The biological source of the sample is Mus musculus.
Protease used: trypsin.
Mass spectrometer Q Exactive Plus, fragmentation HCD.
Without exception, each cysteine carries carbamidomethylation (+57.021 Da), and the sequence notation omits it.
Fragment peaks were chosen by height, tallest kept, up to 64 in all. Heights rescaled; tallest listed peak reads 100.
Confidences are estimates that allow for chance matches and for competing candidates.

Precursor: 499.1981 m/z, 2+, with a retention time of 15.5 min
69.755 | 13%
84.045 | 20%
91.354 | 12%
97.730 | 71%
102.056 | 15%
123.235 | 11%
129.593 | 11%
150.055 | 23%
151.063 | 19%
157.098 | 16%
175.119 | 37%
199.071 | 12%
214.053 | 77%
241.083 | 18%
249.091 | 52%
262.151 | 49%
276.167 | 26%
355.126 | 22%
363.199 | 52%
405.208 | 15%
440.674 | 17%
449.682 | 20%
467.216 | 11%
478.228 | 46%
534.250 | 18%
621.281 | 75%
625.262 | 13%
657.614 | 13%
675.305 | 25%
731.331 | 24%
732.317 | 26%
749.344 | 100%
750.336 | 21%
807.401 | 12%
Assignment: EENM(ox)DTSR [0.99]
PTMs: oxidation on M4 | Chemical formula: C36H60N12O19S | Monoisotopic mass: 996.3818 Da | Precursor error: -0.2 ppm | Explained intensity: 30% | Bonds covered: 5 of 7 | Protein: Protein zer-1 homolog (Zer1, Q80ZJ6) | Residues: 772-779 | Organism: Mus musculus | Observed mass: 996.382 Da
What each peak is:
69.755 | 13% = none
84.045 | 20% = Imm-E-H2O
91.354 | 12% = none
97.730 | 71% = none
102.056 | 15% = a1
123.235 | 11% = none
129.593 | 11% = none
150.055 | 23% = none
151.063 | 19% = none
157.098 | 16% = none
175.119 | 37% = y1
199.071 | 12% = none
214.053 | 77% = none
241.083 | 18% = b2-H2O
249.091 | 52% = none
262.151 | 49% = y2
276.167 | 26% = none
355.126 | 22% = b3-H2O
363.199 | 52% = y3
405.208 | 15% = none
440.674 | 17% = none
449.682 | 20% = none
467.216 | 11% = none
478.228 | 46% = y4
534.250 | 18% = none
621.281 | 75% = none
625.262 | 13% = y5
657.614 | 13% = none
675.305 | 25% = y6-CH4SO
731.331 | 24% = none
732.317 | 26% = none
749.344 | 100% = none
750.336 | 21% = none
807.401 | 12% = none
Likely interfering peptide: TM(ox)QSEETR, charge 2, m/z 499.22; its peaks: b2 249.091, y2 276.167, y3 405.208, y4 534.250, y5 621.281, y6 749.344